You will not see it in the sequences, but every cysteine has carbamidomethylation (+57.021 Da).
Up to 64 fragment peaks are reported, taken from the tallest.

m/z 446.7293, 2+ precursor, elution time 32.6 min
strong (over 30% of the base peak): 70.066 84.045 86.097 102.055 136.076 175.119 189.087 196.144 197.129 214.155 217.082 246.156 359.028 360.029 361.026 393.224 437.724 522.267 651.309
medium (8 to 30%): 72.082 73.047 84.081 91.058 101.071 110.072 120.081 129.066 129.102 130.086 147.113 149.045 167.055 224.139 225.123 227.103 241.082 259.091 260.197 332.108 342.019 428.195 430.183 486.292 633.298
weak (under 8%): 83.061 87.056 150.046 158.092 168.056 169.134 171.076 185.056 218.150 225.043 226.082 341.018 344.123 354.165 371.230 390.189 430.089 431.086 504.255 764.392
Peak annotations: 175.119 y1+ +R, 246.156 y2+ +A, 393.224 y3+ +F, 522.267 y4+ +E, 651.309 y5+ +E, 764.392 y6+ +I, 158.092 y1-NH3+, 504.255 y4-H2O+, 633.298 y5-H2O+, 224.139 b2-H2O+, 225.123 b2-NH3+, 354.165 b3-NH3+, 101.071 a1+, 214.155 a2+, 437.724 parent-H2O++, 84.045 imm. E-H2O, 86.097 imm. L/I, 102.055 imm. E, 120.081 imm. F
Interpretation: QIEEFAR, 99%
Monoisotopic mass: 891.4450 Da; Intensity explained: 40%; Bond coverage: 6 of 6; Protein match: 3,4-dihydroxy-2-butanone 4-phosphate synthase (ribB, A0A3G8M456); Protein positions: 176-182; Neutral mass: 891.444 Da

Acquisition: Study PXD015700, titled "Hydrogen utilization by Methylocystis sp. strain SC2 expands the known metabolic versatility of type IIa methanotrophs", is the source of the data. The biological material was derived from Methylocystis hydrogenophila. Experimental condition: strain: SC2; material: cells. The proteins were cleaved with trypsin. Acquired on Q Exactive.